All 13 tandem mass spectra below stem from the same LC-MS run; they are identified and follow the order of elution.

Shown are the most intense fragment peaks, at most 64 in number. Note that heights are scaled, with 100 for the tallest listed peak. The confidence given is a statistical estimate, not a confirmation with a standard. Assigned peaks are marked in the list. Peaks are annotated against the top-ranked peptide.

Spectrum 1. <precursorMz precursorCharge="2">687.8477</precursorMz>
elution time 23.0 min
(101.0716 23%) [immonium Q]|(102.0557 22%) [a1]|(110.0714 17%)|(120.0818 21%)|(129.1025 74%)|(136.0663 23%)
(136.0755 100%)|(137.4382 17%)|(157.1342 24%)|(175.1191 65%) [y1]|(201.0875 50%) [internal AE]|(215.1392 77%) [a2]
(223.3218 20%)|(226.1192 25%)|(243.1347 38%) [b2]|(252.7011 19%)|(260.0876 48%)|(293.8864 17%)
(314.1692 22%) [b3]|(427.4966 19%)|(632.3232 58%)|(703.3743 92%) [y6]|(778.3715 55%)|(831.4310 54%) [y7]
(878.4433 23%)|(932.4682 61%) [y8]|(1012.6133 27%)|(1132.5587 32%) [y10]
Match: ELAETQASLQER (99%)
Explained intensity: 48%
Protein: FERM domain-containing protein (RRG08_004737, A0AAE1AKJ3)
Position in protein: 407-418
Protein's organism: Elysia crispata

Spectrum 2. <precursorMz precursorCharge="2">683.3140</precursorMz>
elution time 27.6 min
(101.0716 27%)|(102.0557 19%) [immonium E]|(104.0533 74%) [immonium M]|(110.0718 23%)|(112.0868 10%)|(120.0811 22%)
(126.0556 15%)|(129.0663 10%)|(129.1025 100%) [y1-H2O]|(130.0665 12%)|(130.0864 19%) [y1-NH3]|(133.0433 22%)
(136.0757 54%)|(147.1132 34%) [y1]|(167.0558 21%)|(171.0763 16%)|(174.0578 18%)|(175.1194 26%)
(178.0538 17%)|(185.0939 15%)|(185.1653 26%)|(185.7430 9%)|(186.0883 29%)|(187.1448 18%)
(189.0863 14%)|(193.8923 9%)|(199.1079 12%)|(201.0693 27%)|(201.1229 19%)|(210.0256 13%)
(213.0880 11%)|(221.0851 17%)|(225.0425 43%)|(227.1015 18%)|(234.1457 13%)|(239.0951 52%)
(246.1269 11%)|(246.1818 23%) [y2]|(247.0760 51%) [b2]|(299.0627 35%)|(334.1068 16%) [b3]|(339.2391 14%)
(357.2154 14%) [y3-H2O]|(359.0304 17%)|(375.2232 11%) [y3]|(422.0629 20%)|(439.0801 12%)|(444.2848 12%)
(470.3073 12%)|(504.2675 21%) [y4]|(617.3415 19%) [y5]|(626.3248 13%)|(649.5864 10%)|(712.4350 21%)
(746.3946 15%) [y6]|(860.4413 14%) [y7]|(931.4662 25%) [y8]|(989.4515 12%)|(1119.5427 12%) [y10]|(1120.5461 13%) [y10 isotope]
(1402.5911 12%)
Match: MDSTANEIEEVK (99%)
Explained intensity: 36%
Protein: Protein disulfide-isomerase (RRG08_033100, A0AAE1BBT3)
Position in protein: 421-432
Protein's organism: Elysia crispata

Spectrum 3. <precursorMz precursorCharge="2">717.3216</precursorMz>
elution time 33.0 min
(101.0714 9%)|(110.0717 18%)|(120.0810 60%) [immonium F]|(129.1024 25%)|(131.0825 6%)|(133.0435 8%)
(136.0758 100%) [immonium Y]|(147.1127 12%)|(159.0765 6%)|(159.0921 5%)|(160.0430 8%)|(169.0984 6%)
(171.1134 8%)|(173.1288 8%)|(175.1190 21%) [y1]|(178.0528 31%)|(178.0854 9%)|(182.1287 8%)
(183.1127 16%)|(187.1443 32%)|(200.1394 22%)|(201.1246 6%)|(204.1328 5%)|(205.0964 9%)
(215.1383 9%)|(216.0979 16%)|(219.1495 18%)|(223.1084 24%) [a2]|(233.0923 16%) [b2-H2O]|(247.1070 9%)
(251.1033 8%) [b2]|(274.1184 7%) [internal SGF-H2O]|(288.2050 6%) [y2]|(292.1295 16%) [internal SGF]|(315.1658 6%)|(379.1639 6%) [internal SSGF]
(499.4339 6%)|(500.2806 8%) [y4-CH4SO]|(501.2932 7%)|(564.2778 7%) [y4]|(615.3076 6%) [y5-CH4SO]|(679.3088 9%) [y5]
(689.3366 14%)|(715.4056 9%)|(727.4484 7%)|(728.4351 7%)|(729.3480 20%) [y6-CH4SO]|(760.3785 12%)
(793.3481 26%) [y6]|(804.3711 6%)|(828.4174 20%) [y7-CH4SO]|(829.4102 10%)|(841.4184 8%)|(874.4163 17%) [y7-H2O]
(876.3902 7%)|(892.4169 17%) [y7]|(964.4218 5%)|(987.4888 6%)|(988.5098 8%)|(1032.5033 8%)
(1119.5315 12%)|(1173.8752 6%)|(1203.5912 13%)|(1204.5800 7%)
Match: YSSGFVNDEM[+15.9949]IR (99%)
Explained intensity: 45%
Protein: NADH-cytochrome b5 reductase (RRG08_028778, A0AAE0Z0G3)
Position in protein: 278-289
Protein's organism: Elysia crispata

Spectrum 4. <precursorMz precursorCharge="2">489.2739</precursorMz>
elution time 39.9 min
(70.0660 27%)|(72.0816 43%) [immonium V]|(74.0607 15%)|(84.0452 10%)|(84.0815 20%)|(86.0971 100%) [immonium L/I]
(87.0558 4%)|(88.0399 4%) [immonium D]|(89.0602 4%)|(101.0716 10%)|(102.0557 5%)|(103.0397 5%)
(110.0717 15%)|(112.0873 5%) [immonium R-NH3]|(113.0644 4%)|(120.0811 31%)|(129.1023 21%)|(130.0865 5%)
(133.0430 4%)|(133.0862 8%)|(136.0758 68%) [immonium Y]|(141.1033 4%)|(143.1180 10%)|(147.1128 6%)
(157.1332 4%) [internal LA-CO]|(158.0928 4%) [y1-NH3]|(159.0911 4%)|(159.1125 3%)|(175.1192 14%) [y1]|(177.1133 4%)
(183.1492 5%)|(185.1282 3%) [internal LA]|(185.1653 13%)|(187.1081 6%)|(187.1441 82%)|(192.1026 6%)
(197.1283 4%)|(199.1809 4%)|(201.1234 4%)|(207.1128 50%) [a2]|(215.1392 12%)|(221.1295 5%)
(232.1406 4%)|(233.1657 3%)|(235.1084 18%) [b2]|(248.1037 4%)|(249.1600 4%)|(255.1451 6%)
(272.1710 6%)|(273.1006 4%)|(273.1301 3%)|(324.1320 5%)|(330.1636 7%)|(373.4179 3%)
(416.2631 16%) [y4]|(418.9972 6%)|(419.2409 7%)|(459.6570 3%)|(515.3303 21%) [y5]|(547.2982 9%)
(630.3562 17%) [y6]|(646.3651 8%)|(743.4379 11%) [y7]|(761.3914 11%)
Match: AYLDVGLAR (99%)
Explained intensity: 45%
Protein: Large ribosomal subunit protein uL18 (RRG08_038544, A0AAE1AS71)
Position in protein: 144-152
Protein's organism: Elysia crispata

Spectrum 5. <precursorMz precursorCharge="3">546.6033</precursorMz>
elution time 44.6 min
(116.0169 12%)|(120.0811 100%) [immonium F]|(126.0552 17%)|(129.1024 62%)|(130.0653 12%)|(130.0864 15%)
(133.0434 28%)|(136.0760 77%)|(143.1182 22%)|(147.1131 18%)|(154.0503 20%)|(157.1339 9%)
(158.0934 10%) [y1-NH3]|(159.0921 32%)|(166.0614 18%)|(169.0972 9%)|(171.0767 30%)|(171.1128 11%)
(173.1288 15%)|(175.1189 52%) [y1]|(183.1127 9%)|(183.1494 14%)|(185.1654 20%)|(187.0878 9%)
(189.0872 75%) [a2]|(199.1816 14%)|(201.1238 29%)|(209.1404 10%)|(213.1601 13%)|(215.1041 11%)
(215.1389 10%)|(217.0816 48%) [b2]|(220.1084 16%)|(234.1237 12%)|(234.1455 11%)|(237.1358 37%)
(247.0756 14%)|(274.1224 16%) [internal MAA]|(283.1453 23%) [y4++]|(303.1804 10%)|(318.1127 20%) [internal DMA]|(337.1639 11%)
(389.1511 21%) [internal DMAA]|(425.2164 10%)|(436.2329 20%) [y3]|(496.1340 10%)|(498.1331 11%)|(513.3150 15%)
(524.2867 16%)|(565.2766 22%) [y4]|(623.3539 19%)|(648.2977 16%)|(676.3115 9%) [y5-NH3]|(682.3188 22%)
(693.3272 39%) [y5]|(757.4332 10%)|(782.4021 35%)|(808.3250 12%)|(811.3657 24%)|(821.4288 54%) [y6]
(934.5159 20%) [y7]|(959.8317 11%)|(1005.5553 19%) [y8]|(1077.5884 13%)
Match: SEVDMAAIKQEFNR (99%)
Explained intensity: 38%
Protein: Annexin (RRG08_040807, A0AAE1A0F4)
Position in protein: 284-297
Protein's organism: Elysia crispata

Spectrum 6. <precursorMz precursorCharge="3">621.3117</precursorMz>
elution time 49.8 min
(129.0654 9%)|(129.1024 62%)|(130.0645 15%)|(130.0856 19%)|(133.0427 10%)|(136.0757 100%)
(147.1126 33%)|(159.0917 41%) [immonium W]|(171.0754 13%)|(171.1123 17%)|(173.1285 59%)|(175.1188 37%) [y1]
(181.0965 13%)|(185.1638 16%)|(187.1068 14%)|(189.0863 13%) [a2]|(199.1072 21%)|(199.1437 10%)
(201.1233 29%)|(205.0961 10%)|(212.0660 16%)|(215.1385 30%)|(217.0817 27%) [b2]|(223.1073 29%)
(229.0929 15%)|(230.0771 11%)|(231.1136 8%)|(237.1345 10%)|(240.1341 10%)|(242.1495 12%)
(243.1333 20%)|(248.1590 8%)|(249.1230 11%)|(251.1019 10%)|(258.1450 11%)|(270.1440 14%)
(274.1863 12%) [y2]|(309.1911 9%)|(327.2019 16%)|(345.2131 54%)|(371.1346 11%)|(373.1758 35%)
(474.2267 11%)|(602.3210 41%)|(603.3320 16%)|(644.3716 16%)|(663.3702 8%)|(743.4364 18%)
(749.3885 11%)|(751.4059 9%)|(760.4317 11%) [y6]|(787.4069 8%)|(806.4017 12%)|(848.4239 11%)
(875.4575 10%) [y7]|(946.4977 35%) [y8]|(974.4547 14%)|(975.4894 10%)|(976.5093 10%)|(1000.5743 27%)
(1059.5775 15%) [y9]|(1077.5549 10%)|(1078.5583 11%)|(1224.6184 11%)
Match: TDVVDSWIADKETQVR (90%)
Explained intensity: 16%
Protein: Spectrin alpha chain (RRG08_019058, A0AAE1A5N0)
Position in protein: 1965-1980
Protein's organism: Elysia crispata

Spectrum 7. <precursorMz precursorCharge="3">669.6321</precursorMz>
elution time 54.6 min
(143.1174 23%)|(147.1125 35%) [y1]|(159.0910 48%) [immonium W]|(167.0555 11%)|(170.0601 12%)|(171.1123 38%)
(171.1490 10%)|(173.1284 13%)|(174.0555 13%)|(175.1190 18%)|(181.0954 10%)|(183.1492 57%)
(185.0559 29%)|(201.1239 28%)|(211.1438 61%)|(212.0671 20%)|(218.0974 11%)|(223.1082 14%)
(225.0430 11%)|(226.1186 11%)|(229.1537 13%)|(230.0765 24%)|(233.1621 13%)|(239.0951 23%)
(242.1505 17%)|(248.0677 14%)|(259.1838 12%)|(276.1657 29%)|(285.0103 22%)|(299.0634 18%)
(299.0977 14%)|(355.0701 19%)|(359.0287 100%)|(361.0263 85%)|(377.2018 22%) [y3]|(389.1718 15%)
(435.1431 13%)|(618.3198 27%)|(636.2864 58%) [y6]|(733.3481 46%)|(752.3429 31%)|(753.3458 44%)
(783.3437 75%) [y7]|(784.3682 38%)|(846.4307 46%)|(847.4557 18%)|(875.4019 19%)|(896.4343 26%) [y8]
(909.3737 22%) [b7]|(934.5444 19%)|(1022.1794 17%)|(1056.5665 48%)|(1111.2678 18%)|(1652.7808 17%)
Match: YDWKDSNMALFGSDTEK (90%)
Explained intensity: 19%
Protein: Actin-modulator (RRG08_012697, A0AAE1DWH0)
Position in protein: 10-26
Protein's organism: Elysia crispata

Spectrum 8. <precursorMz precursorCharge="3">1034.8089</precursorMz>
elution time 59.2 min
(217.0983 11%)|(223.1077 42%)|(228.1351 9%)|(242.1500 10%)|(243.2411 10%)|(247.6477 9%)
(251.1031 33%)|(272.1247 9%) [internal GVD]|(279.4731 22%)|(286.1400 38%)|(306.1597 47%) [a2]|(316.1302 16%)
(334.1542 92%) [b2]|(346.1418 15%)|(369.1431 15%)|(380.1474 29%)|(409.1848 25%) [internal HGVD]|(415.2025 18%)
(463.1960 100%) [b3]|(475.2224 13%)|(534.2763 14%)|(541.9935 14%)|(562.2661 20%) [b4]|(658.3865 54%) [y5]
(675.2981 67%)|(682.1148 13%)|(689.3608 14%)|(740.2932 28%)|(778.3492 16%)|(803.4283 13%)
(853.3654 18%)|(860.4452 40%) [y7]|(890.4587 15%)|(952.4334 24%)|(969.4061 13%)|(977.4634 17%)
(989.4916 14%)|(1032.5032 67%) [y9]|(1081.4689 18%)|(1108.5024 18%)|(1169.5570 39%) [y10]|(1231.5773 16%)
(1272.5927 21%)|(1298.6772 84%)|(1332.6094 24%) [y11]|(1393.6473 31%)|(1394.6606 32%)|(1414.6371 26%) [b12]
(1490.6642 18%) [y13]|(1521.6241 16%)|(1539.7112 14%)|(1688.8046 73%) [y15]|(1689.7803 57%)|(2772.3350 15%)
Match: FWEVISDEHGVDPTGTYHGDSDLQLER (90%)
Explained intensity: 41%
Protein: Tubulin beta chain (RRG08_018815, A0AAE1DL63)
Position in protein: 20-46
Protein's organism: Elysia crispata

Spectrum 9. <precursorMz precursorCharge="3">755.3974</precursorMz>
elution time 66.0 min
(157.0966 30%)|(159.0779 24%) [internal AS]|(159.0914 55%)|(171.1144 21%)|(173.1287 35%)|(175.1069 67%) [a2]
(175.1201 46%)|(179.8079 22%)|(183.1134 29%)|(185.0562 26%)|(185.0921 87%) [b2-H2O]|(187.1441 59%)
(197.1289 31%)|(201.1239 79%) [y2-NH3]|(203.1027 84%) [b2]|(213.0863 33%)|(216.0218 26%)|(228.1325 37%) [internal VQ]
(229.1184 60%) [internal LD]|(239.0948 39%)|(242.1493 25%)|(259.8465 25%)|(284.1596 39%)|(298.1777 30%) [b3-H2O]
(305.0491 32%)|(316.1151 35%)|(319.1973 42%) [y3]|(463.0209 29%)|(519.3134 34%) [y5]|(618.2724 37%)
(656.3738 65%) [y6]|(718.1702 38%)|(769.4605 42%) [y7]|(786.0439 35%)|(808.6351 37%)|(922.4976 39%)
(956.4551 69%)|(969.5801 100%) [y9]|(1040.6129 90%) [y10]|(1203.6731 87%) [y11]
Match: TTLDNSTTVQYASLIHSLTAK (90%)
Explained intensity: 51%
Protein: Dynein light chain roadblock (RRG08_041710, A0AAE1D701)
Position in protein: 33-53
Protein's organism: Elysia crispata

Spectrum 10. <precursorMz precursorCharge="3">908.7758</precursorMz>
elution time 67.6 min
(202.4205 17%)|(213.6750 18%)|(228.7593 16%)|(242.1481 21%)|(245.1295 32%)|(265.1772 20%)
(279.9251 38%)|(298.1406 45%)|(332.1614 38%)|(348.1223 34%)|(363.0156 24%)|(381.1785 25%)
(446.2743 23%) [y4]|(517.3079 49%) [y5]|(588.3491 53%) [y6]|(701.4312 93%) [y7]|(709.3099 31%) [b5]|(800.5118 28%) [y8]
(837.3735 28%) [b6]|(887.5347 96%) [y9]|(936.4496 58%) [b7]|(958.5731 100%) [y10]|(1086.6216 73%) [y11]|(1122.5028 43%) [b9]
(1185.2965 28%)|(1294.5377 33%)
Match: RTC[+57.0215]YQQVADENC[+57.0215]LQASVIAALASR (99%)
Explained intensity: 63%
Protein: Lysozyme g (RRG08_042267, A0AAE1E051)
Position in protein: 100-123
Protein's organism: Elysia crispata

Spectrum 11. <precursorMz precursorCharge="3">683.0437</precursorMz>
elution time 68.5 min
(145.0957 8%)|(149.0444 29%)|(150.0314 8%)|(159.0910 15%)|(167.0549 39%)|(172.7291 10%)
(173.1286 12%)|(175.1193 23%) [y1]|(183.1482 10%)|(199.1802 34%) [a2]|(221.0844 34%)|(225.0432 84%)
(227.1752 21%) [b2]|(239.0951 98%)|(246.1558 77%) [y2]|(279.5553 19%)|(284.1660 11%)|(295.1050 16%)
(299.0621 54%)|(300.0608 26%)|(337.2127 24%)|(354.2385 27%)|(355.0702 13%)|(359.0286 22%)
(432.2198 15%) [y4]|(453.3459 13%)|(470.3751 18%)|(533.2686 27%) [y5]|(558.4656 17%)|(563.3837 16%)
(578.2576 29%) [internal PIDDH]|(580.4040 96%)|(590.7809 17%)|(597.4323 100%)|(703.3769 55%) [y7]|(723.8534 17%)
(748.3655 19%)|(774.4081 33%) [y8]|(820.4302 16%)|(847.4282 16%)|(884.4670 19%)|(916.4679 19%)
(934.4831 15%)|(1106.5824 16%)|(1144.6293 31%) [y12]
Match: ILPIDDHVAVSIAGLTADAR (90%)
Explained intensity: 26%
Protein: Proteasome subunit alpha type (RRG08_030987, A0AAE1DMX4)
Position in protein: 63-82
Protein's organism: Elysia crispata

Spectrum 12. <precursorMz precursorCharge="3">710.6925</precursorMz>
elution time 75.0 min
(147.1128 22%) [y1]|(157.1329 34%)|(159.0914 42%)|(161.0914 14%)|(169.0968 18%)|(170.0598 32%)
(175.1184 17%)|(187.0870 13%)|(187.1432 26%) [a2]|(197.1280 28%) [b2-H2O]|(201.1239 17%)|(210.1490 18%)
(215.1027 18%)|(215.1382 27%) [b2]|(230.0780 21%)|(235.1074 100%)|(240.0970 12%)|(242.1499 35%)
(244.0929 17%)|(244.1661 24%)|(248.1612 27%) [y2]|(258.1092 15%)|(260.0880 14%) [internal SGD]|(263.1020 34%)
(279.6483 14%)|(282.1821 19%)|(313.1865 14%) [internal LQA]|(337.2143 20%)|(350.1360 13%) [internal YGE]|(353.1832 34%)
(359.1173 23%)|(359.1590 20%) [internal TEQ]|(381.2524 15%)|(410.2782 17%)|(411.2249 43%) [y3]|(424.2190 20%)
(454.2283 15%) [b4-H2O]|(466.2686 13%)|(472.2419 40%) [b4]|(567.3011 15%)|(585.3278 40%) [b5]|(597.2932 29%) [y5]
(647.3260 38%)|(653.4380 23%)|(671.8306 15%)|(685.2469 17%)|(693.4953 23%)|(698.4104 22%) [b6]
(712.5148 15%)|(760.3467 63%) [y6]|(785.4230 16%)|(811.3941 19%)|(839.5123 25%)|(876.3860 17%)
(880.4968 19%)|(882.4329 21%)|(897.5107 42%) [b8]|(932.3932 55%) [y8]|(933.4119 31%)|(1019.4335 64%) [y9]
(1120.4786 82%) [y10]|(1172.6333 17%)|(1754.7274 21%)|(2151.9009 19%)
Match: LTEQLLQAITSGDYGEYTK (99%)
Explained intensity: 41%
Protein: Calcium/calmodulin-dependent protein kinase II association-domain domain-containing protein (RRG08_051629, A0AAE1DR97)
Position in protein: 146-164
Protein's organism: Elysia crispata

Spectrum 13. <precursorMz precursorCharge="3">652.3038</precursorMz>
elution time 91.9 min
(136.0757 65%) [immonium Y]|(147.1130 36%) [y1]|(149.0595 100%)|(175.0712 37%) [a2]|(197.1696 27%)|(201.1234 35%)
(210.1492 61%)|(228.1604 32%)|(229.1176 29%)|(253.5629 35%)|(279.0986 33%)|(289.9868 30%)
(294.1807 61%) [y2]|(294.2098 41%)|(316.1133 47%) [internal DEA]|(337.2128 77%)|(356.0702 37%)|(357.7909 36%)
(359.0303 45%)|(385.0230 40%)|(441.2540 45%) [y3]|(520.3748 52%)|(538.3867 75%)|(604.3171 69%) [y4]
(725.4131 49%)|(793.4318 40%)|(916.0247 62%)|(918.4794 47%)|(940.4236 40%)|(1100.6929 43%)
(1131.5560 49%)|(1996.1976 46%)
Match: DSTDYDIIDEAIYFFK (90%)
Explained intensity: 24%
Protein: Actin-related protein 2/3 complex subunit 3 (RRG08_027498, A0AAE1D309)
Position in protein: 34-49
Protein's organism: Elysia crispata

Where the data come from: The sample under study is from Elysia crispata. Proteins were proteolysed with trypsin. Instrument used: Q Exactive. Fragmentation used: HCD.